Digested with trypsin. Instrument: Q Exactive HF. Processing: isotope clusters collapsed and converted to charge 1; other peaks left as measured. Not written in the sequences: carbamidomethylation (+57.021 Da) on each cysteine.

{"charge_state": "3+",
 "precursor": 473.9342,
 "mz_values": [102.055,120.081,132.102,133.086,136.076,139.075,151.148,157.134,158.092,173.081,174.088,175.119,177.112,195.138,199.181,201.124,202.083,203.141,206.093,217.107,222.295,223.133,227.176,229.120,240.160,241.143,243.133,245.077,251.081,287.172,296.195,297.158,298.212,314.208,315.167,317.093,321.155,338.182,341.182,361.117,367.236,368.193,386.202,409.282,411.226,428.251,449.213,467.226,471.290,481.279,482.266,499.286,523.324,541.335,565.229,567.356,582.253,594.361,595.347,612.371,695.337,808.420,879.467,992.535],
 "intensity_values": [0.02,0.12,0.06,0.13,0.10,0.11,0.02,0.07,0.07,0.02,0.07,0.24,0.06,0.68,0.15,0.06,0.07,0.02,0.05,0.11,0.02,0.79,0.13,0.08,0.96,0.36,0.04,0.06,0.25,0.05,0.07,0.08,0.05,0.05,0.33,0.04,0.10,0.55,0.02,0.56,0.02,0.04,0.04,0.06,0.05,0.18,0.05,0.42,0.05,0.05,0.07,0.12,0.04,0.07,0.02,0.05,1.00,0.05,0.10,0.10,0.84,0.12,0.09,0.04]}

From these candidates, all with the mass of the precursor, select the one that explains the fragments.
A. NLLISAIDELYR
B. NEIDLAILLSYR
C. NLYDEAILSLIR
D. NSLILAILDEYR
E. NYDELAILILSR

Answer: D

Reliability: 99%
What each peak is:
175.119  y1+
338.182  y2+
467.226  y3+
582.253  y4+
695.337  y5+
808.420  y6+
879.467  y7+
992.535  y8+
202.083  b2+
315.167  b3+
428.251  b4+
541.335  b5+
612.371  b6+
158.092  y1-NH3+
321.155  y2-NH3+
449.213  y3-H2O+
565.229  y4-NH3+
297.158  b3-H2O+
411.226  b4-NH3+
523.324  b5-H2O+
594.361  b6-H2O+
595.347  b6-NH3+
174.088  a2+
287.172  a3+
199.181  int. LI-CO
201.124  int. SL
227.176  int. LI
229.120  int. LD
245.077  int. DE
296.195  int. SLI-H2O
298.212  int. ILA
314.208  int. SLI
102.055  immonium E
136.076  immonium Y